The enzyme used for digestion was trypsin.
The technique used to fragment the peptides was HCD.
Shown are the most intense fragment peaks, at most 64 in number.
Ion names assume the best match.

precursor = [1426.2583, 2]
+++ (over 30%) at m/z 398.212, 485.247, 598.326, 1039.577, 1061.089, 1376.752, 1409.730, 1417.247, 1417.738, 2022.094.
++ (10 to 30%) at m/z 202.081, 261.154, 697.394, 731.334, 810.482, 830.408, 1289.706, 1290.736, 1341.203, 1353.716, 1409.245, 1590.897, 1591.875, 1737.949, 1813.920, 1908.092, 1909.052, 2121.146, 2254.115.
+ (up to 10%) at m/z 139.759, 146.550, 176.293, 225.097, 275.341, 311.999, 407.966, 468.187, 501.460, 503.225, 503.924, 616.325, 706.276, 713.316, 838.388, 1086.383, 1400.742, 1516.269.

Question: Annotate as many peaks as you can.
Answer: 261.154 is y2 +NK, 398.212 is y3 +H, 485.247 is y4 +S, 598.326 is y5 +L, 697.394 is y6 +V, 810.482 is y7 +L, 1039.577 is y9 +TQ, 1289.706 is y11 +HI, 1376.752 is y12 +S, 1590.897 is y14 +TL, 1737.949 is y15 +F, 1908.092 is y17 +GL, 2022.094 is y18 +N, 2121.146 is y19 +V, 1061.089 is y19++, 1341.203 is y24++, 503.225 is b5, 731.334 is b7 +LD, 830.408 is b8 +V, 713.316 is b7-H2O, 1417.247 is precursor-H2O++, 1417.738 is precursor-NH3++, 202.081 is int SN, 225.097 is int SH

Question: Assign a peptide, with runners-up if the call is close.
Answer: GISNMLDVNGLFTLSHITQLVLSHNK
ID confidence: confident, 99%

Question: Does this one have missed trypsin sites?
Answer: None present.

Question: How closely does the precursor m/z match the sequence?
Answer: Calculation gives m/z 1426.2604, hence an error of -1.5 ppm.

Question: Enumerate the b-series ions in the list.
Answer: b5, b7 and b8.

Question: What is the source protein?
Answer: Ras suppressor protein 1 (RSU1, Q15404), residues 26 to 51.